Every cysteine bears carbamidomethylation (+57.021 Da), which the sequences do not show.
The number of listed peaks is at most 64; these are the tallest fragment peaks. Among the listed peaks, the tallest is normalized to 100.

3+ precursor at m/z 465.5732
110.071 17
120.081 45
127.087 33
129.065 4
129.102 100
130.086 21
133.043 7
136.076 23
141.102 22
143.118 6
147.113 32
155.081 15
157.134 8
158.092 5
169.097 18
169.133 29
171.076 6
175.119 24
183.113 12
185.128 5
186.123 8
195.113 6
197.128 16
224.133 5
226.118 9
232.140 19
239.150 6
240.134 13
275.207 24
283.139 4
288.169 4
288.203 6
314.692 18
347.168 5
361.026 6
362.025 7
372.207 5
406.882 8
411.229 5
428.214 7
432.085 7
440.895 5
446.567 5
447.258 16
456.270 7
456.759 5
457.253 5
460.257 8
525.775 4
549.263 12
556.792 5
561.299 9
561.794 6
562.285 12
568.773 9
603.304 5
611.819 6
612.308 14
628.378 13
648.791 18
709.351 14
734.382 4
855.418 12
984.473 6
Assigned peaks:
y1 +K 147.11
y2 +K 275.21
y4 +GD 447.26
y4(2+) 224.13
y5 +D 562.29
y6 +F 709.35
y8 +FQ 984.47
y9(2+) +K 556.79
y11(3+) +PQ 446.57
b2 +GP 155.08
b3 +Q 283.14
b4 +K 411.23
y1-H2O 129.10
y1-NH3 130.09
y10-H2O(2+) 611.82
y10-NH3(2+) 612.31
a2 127.09
F immonium 120.08
First choice: GPQKFQFDGDKK
Match confidence: 0.99
Monoisotopic mass: 1393.6990 Da; Mass error: -0.9 ppm; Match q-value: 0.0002; Source protein: 6-phosphogluconate dehydrogenase, decarboxylating (PGD, P52209); Observed mass: 1393.698 Da; Residues whose order the peaks leave open: F5-Q6, G9-D10

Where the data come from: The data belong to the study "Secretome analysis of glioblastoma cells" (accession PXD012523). Taxonomy: Homo sapiens. Experimental condition: strain: LN308 glioblastoma cell line; material: conditioned medium (secretome); medium: serum-free DMEM; extract: ethanol-precipitated proteins, tryptic digest. Proteolytic enzyme: trypsin. Instrument: Q Exactive (fragmentation by HCD).